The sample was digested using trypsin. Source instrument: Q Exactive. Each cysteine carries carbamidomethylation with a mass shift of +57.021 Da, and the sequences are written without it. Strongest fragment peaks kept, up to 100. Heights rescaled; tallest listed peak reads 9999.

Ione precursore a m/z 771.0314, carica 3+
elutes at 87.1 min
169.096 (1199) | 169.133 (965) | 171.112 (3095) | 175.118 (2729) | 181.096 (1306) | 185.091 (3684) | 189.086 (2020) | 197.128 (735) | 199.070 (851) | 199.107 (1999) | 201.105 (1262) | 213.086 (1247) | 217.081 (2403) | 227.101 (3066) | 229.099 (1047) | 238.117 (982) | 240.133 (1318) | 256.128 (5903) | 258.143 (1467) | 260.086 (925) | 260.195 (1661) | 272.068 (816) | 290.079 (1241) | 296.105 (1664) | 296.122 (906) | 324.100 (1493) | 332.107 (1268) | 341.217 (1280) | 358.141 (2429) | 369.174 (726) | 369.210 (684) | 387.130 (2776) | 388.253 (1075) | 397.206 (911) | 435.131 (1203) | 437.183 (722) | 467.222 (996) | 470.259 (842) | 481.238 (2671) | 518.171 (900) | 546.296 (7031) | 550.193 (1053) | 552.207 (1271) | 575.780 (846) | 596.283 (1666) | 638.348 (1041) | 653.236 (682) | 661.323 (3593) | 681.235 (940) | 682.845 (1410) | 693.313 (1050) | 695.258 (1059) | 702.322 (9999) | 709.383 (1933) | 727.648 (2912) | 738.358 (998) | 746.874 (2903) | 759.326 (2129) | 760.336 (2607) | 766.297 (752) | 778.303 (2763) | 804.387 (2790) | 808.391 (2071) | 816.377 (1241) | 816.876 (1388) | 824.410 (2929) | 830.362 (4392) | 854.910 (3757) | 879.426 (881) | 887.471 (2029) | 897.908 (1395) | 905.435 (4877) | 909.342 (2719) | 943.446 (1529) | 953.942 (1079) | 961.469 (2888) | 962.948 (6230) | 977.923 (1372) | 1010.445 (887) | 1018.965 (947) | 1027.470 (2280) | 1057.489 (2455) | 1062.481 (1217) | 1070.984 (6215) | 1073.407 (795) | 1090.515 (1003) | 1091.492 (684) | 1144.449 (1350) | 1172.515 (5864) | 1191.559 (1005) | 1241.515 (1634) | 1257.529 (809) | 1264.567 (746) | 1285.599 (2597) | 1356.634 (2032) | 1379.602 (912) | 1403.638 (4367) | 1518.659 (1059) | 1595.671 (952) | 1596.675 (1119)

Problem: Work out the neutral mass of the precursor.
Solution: By the relation M = (m/z − 1.00728) × 3, M is 2310.072 Da.

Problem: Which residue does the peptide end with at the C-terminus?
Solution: R (arginine).

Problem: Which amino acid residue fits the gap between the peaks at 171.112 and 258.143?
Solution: The gap amounts to 87.031; the matching residue is serine (S) at residue mass 87.032.

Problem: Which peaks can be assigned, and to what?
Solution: b2 (171.112); y1 (175.118); b3-18 (240.133); b3 (258.143); int. SED (332.107); b4-18 (369.174); y6 (546.296); y11(2+) (575.780); y7 (661.323); y13(2+) (682.845); y14-17(2+) (738.358); y14(2+) (746.874); y15(2+) (804.387); y8 (808.391); b15-18(2+) (816.876); y16(2+) (854.910); y9 (879.426); y17(2+) (905.435); y18-18(2+) (953.942); y18(2+) (962.948); y19-17(2+) (1018.965); y19(2+) (1027.470); y20-17(2+) (1062.481); y20(2+) (1070.984)

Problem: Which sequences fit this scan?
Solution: GLSEDTTDQTLRDAFDGATAAR
ID confidence: 0.99
Probable co-eluting peptide: MPECYLDPDTEHDASYGALK, charge 3, m/z 771.33; its peaks: b2 (229.099); y2 (260.195); b3 (358.141); y4 (388.253); b4 (518.171); y6 (638.348); b5 (681.235); y7 (709.383); y8 (824.410); b7 (909.342); y9 (961.469); y10 (1090.515); y11 (1191.559); y13 (1403.638); y14 (1518.659)